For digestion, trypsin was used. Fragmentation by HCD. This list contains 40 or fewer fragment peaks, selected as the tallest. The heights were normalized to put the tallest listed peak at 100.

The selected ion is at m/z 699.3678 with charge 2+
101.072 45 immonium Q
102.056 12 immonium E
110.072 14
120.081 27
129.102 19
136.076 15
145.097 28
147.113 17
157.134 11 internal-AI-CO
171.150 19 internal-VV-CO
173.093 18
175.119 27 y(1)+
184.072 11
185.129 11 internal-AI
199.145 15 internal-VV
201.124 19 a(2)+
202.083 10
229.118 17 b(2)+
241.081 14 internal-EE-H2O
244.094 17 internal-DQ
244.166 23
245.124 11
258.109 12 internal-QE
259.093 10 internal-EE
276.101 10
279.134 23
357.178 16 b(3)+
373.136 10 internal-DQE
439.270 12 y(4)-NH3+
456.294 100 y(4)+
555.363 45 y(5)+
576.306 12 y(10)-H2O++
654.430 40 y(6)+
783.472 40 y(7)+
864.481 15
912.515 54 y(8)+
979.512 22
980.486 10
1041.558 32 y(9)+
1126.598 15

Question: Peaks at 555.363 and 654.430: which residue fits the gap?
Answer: The spacing of 99.067 matches valine (V), whose residue mass is 99.068.

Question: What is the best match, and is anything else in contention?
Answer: LDQEEEVVPAIR
Assignment confidence: 99%

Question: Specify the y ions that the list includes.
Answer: y1, y4, y5, y6, y7, y8 and y9.

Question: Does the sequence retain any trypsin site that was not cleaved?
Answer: Missed cleavages: none.